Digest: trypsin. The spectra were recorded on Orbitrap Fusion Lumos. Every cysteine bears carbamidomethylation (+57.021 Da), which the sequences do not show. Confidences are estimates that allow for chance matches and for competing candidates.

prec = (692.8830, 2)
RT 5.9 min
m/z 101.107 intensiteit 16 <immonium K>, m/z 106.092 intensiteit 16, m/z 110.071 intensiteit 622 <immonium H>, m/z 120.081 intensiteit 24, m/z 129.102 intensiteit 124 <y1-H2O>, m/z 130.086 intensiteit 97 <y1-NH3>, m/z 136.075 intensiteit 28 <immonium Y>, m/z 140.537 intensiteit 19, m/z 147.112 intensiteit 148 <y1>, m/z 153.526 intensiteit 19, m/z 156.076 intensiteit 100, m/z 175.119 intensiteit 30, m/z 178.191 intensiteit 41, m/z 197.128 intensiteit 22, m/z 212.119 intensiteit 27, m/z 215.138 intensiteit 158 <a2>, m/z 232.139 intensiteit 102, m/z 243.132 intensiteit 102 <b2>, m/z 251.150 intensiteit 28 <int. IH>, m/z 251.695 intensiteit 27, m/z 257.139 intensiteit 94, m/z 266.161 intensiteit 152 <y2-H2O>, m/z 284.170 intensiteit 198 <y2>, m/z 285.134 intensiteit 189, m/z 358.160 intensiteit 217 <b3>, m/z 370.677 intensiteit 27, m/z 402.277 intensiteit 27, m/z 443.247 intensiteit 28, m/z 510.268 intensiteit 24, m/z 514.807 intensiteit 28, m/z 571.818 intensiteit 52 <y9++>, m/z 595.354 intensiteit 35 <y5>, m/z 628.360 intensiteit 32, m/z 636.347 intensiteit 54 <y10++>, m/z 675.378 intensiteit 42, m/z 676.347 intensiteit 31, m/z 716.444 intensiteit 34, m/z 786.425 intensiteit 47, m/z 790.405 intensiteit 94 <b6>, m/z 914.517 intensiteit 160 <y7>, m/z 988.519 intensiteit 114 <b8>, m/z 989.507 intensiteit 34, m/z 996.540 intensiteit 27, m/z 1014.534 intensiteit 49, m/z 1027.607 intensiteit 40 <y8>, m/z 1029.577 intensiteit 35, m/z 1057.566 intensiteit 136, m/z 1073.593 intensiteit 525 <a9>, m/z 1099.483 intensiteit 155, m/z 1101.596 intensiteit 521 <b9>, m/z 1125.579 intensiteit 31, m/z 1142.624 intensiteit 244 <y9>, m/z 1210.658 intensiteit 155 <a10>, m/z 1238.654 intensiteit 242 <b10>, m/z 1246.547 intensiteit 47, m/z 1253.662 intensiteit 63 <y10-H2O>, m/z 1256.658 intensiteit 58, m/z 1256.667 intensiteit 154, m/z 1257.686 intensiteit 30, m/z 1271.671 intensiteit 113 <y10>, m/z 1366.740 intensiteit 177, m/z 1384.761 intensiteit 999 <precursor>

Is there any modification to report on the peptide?
None.

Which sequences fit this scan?
LEDIYRPTIHK (99%)

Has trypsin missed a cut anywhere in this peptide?
None were missed.